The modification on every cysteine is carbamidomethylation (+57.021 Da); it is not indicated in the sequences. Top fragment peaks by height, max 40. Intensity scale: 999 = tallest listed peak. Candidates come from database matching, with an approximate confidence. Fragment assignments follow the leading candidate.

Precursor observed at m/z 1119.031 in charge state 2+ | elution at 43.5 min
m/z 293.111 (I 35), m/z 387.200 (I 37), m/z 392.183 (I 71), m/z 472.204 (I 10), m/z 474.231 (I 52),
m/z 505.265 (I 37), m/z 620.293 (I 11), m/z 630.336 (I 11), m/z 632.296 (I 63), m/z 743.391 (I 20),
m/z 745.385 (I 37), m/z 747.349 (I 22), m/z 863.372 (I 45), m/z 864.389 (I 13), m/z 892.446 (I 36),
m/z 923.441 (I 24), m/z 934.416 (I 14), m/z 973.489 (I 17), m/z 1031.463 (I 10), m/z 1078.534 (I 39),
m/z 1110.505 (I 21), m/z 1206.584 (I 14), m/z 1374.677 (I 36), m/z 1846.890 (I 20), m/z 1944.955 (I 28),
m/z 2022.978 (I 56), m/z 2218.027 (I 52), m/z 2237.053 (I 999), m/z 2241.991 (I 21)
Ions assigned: 387.200 [y3] | 474.231 [y4] | 632.296 [y6] | 745.385 [y7] | 892.446 [y8] | 1078.534 [y9] | 1206.584 [y11] | 1374.677 [y13] | 923.441 [y17++] | 1944.955 [y18] | 293.111 [b2] | 392.183 [b3] | 505.265 [b4] | 620.293 [b5] | 863.372 [b7] | 1031.463 [b9] | 1110.505 [p-NH3++] | 2237.053 [p] | 472.204 [int LDQD]
Likeliest peptide: YEVLDQDPAGAWFISASPDR
ID confidence: 99%
PTMs: none; Calculated mass: 2236.0437 Da; Matched intensity: 87%; Backbone bonds with an ion: 12 of 19; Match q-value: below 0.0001; From protein: Outer membrane lipoprotein Blc (CCNA_03011, A0A0H3CC38); Protein positions: 108-127

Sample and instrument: The sample under study is from Caulobacter vibrioides NA1000. Conditions of this sample: strain: NA1000; material: whole cells. The digesting enzyme was trypsin. Run on timsTOF Pro.